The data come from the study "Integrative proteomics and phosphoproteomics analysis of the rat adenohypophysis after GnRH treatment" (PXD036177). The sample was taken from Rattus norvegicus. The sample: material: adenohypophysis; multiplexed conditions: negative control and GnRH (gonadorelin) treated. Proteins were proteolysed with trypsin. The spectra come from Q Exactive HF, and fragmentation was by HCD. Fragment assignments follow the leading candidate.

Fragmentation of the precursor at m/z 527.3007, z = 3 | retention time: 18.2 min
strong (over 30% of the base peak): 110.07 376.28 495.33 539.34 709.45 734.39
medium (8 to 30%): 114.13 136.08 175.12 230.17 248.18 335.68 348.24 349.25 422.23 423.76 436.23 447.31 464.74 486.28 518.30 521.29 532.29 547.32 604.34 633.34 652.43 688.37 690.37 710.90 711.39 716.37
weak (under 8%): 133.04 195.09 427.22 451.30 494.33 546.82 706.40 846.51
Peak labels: {"y(1) +K(tmt)": 376.28, "y(2) +Y": 539.34, "y(3) +L": 652.43, "y(4) +G": 709.45, "y(5)²⁺ +H": 423.76, "b(3) +(tmt)-SSQ": 532.29, "b(4) +T": 633.34, "b(5) +T": 734.39, "b(6)²⁺ +H": 436.23, "b(7)²⁺ +G": 464.74, "b(8)²⁺ +L": 521.29, "b(5)-H2O": 716.37, "b(6)-H2O²⁺": 427.22, "int. HG": 195.09, "imm. H": 110.07, "imm. Y": 136.08, "whole tag": 230.17}
Top candidate: (tmt)-SSQTTHGLYK(tmt) - 99%
Monoisotopic mass: 1578.8772 Da
Precursor mass error: +2.0 ppm
Backbone bonds with an ion: 7 of 9
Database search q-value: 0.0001
Protein match: PiggyBac transposable element derived 5 (Pgbd5, D3ZSZ4)
Position in protein: 221-230
Measured neutral mass: 1578.880 Da